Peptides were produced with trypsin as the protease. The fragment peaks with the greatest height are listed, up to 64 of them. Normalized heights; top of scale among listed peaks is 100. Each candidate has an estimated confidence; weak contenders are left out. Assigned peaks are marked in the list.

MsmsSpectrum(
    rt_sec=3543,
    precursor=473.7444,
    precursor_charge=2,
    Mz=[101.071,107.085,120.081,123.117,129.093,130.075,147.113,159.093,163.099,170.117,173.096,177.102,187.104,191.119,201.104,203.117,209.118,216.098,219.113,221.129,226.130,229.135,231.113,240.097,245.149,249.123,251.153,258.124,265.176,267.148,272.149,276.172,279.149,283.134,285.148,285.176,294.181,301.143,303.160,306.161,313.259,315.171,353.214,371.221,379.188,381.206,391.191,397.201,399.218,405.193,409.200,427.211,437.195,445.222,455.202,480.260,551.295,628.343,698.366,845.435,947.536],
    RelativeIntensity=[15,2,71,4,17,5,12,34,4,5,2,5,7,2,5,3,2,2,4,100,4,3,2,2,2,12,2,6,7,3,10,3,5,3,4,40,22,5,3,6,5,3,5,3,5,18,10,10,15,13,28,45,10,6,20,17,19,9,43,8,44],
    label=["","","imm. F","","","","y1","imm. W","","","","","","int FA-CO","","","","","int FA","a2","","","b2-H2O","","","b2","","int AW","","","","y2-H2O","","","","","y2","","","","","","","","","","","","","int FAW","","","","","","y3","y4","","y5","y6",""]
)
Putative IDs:
  TFFAWFK (0.99)
Modifications: none
Formula: C51H63N9O9
Precursor mass error: -0.7 ppm
Bonds covered: 6 of 6
Measured neutral mass: 945.474 Da
Order not shown by the fragments: none